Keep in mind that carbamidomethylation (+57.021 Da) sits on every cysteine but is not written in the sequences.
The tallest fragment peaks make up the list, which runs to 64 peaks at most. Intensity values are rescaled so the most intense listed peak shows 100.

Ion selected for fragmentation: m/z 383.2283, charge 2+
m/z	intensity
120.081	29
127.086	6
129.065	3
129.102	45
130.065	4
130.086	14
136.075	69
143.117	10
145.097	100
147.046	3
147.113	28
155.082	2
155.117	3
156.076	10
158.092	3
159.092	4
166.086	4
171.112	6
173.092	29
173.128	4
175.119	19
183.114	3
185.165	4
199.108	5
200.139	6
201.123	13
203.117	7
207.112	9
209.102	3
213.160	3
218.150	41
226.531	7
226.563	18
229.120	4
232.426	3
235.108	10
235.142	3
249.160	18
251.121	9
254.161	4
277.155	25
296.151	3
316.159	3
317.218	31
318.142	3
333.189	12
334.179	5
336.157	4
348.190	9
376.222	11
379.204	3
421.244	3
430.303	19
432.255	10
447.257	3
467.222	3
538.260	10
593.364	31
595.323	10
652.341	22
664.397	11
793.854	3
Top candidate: TAYIVAK (0.99)
Error: -1.6 ppm
Explained intensity: 70%
Bond coverage: 6 of 6
Protein: ABC transporter substrate-binding protein (CBS1_09560, A0AAE5XD45)
Residues: 64-70
Precursor neutral mass: 764.442 Da
Identified fragments:
129.102: y1-H2O
130.086: y1-NH3
136.075: Imm-Y
143.117: internal VA-CO
145.097: a2
147.113: y1
155.082: b2-H2O
171.112: internal VA
173.092: b2
185.165: internal IV-CO
200.139: y2-H2O
201.123: y2-NH3
207.112: internal AY-CO
213.160: internal IV
218.150: y2
235.108: internal AY
249.160: internal YI-CO
277.155: internal YI
317.218: y3
318.142: b3-H2O
336.157: b3
348.190: internal AYI
376.222: internal YIV
430.303: y4
447.257: internal AYIV
593.364: y5
664.397: y6

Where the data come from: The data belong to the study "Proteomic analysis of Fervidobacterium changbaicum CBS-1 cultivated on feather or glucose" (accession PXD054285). Taxon: Fervidobacterium changbaicum. Comparative shotgun proteomics of the thermophilic bacterium Fervidobacterium changbaicum CBS-1 grown anaerobically on chicken feather or glucose as sole carbon source. Cellular proteome and exoproteome were analysed to find enzymes involved in feather keratin degradation. The proteins were cleaved with trypsin. Spectra were acquired on Orbitrap Exploris 480.